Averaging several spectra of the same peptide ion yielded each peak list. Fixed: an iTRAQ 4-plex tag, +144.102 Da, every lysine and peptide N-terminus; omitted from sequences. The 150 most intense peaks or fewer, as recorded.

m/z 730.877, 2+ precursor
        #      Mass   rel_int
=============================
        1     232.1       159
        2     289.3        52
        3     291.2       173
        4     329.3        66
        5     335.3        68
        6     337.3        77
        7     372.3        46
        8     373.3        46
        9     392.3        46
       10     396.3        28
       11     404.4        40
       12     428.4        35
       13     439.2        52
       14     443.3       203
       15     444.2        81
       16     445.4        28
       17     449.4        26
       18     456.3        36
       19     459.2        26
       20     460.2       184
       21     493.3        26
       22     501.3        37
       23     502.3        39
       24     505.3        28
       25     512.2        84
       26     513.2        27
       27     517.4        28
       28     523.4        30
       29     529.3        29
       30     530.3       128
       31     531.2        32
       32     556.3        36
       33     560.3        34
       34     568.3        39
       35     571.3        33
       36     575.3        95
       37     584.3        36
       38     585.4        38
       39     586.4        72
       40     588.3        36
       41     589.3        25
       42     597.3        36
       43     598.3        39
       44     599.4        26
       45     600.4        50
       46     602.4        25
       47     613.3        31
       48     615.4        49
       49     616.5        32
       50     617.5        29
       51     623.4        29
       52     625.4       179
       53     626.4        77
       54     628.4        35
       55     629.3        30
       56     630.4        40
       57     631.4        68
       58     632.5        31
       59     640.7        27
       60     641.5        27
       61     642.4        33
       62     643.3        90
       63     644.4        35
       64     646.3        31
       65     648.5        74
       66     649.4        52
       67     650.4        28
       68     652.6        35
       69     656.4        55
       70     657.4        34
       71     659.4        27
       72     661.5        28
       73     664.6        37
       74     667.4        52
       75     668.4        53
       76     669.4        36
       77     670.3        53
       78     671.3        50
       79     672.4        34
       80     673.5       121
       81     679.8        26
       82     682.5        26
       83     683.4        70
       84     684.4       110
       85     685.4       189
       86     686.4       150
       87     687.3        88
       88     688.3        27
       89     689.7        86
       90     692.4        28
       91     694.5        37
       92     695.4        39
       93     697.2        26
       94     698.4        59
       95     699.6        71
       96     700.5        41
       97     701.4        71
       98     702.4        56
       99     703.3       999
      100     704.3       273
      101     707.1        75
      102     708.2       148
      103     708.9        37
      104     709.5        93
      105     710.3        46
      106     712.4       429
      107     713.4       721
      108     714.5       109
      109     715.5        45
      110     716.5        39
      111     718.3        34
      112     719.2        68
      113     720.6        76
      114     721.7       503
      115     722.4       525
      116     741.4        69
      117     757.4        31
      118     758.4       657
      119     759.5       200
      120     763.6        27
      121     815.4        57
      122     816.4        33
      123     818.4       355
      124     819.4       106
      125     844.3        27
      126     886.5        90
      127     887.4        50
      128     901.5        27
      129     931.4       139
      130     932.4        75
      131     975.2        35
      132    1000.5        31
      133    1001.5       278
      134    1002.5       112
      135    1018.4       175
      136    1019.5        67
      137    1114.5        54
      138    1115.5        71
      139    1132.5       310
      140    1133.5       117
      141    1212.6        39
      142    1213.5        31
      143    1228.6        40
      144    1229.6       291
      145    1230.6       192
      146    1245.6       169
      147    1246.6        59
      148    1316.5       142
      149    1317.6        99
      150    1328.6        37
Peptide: AINSLN[Deamidated]GADLDGR - very high
Share of listed intensity explained: 51% | Bond coverage: 10 of 12 | From protein: 29 kDa ribonucleoprotein, chloroplastic (CP29A, Q43349) | Protein positions: 314-326 | Organism: Arabidopsis thaliana | Stretches of unproven order: L10-D11, G12-R13
Peak identities:
y7+: 703.3
b6+: 758.4
precursor-H2O++: 721.7
y8+: 818.4
y11+: 1132.5
b11+: 1229.6
b9+: 1001.5
y7+ 13C: 704.3
b3+: 443.3
b6+ 13C: 759.5
b11+ 13C: 1230.6
y7-H2O+: 685.4
y4+: 460.2
b5-H2O+: 625.4
y10+: 1018.4
y12+: 1245.6
y2+: 232.1
y9+: 931.4
b4+: 530.3
y11+ 13C: 1133.5
b9+ 13C: 1002.5
y8+ 13C: 819.4
y5+: 575.3
b8+: 886.5
b5+: 643.3
b4-H2O+: 512.2
b3+ 13C: 444.2
y9+ 13C: 932.4
y11-NH3+: 1115.5
b6-NH3+: 741.4
y10+ 13C: 1019.5
y12+ 13C: 1246.6
b7+: 815.4
b8+ 13C: 887.4
a5+: 615.4
b11-NH3+: 1212.6
a4+: 502.3
b5+ 13C: 644.4
b7+ 13C: 816.4
b4+ 13C: 531.2
y6+: 646.3
y10-H2O+: 1000.5
b11-NH3+ 13C: 1213.5

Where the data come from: The sample was prepared from Arabidopsis thaliana. Which fragmentation method? CID. MS2 resolution: low (0.5 m/z tolerance).